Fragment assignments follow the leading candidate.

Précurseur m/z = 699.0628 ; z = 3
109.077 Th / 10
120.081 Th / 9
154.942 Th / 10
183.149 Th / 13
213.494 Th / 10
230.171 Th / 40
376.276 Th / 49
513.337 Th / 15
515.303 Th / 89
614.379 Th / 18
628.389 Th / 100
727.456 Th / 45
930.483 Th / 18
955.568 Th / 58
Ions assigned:
m/z 376.28: y(1) +K(tmt)
m/z 513.34: y(2) +H
m/z 614.38: y(3) +T
m/z 930.48: y(7)
m/z 515.30: b(3) +(tmt)-GLD
m/z 628.39: b(4) +I
m/z 727.46: b(5) +V
m/z 955.57: b(7) +LD
m/z 230.17: intact tag
Matches:
1) (tmt)-GLDIVLDPLGGSDTHK(tmt) (99%)
Modifications: a TMT 6/10/11-plex tag on the N-terminus and a TMT 6/10/11-plex tag on K16; Formula: C87[13C]8H157N21[15N]2O29; Share of listed intensity explained: 89%; Bond coverage: 8 of 15; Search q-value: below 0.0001; Protein: Synaptic vesicle membrane protein VAT-1 homolog (vat1, Q8JFV8); Location: 278-293; Observed mass: 2094.167 Da; Order taken from the database: G1-D3, L6-D7, P8-L9, G10-D13

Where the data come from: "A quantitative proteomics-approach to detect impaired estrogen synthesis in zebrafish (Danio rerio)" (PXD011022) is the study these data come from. Sample organism: Danio rerio. Sample details: material: testis; time: 21 days exposure. Digestion enzyme: trypsin. For these measurements the instrument was Q Exactive.